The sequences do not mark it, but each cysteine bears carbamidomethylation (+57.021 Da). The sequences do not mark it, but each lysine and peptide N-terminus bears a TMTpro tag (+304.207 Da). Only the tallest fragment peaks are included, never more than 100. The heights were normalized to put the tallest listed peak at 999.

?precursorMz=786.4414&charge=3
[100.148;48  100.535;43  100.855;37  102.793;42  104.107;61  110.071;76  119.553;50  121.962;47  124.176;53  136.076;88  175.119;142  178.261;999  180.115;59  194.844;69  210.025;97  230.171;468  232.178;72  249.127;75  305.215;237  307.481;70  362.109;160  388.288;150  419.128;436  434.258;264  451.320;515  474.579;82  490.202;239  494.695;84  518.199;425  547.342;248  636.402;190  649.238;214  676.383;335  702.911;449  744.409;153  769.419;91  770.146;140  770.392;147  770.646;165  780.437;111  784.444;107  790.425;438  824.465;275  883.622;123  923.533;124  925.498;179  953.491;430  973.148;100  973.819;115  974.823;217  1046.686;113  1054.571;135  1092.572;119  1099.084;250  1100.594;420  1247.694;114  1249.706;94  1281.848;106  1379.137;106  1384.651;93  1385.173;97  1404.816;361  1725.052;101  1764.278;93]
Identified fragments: 451.320 y1, 883.622 y2, 1046.686 y3, 1404.816 y6, 702.911 y6^2, 784.444 y7^2, 434.258 b1, 547.342 b2, 676.383 b3, 790.425 b4, 953.491 b5, 925.498 a5, 780.437 parent-18^3, 136.076 Y immonium, 305.215 cleaved tag
Call: EIENYPTCYKK [very high]
PTMs: only the fixed ones; Monoisotopic mass: 2356.2919 Da; Protein: Gamma-soluble NSF attachment protein (Napg, Q9CWZ7); Location: 186-196; Organism: Mus musculus; Residues the ladder does not order: P6-C8

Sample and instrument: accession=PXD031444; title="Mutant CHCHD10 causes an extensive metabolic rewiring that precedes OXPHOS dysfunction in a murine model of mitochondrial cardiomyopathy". Sample source (organism): Mus musculus. Experimental condition: material: heart. Proteolysis: trypsin. The spectra come from Orbitrap Fusion Lumos, and fragmentation was by HCD.